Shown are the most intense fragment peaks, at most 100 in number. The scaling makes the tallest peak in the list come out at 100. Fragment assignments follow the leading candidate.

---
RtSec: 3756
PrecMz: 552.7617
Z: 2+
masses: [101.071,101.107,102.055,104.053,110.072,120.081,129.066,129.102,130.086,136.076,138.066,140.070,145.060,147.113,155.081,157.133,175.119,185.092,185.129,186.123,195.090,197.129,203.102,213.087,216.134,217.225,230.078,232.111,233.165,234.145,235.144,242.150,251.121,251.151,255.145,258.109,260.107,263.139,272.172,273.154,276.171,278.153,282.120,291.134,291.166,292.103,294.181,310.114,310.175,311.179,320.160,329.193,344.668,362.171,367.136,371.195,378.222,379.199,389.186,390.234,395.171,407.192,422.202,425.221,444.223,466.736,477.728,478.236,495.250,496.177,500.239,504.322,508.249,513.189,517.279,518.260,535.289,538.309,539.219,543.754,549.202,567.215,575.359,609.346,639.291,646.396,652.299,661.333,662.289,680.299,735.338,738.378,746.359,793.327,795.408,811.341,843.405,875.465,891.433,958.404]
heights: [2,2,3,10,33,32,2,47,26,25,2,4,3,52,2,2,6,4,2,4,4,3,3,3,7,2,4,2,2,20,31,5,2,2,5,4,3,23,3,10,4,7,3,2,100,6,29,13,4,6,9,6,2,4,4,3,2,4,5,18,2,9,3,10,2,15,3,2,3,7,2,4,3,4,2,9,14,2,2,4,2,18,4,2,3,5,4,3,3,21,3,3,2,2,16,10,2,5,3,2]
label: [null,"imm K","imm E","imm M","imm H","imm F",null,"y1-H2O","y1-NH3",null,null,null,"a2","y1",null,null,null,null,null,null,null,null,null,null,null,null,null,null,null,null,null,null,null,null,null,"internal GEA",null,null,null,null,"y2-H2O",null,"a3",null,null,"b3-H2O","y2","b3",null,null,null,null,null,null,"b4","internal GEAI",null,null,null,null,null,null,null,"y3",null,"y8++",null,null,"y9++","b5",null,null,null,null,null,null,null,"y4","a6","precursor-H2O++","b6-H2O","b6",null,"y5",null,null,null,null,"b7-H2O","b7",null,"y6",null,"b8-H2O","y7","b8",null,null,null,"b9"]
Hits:
1. DGHGEAIMFK - 99%
Mods: none | Molecular formula: C48H73N13O15S | Cleavages seen: 9 of 9 | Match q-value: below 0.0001 | From protein: Protein-arginine deiminase type-2 (PADI2, Q9Y2J8) | Neutral mass: 1103.509 Da | Residues the ladder does not order: none
Probably mixed in: ETDNAAIIMK/2 at m/z 553.28, with y2 at 278.153 | y4 at 504.322 | y5 at 575.359 | y6 at 646.396 | y8 at 875.465

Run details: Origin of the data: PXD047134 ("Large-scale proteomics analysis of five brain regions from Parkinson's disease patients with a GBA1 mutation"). Sample from Homo sapiens. Conditions of this sample: material: brain tissue; clinical group: idiopathic Parkinson's disease. Digest: trypsin. Run on Q Exactive HF, fragmented with HCD.